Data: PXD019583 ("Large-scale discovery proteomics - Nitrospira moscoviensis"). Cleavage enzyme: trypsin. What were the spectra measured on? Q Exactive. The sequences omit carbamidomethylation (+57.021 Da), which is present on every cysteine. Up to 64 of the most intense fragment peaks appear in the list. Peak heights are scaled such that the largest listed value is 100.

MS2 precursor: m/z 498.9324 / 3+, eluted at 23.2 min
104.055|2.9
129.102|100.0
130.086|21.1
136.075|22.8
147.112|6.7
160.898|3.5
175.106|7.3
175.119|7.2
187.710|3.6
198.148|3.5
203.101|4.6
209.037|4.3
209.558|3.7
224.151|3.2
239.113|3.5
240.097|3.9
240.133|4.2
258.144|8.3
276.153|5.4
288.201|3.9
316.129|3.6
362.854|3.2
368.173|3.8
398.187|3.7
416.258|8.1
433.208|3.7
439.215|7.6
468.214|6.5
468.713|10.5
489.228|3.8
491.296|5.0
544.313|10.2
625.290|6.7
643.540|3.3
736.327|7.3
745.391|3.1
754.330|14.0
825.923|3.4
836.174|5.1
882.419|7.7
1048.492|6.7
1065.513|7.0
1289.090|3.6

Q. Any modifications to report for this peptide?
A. Nope.

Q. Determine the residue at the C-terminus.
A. Arginine, R.

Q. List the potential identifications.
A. {"TTVKTEYQQQLR": "almost certain"}

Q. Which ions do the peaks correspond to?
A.
136.075,immonium Y
175.106,a2
175.119,y1
203.101,b2
288.201,y2
416.258,y3
544.313,y4
1048.492,y8-17
1065.513,y8

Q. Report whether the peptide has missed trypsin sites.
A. 1 skipped, after K4.

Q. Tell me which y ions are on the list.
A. y1, y2, y3, y4 and y8.

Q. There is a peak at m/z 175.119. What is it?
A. m/z 175.119 is labelled y1, which refers to the last residue (R), charge 1+.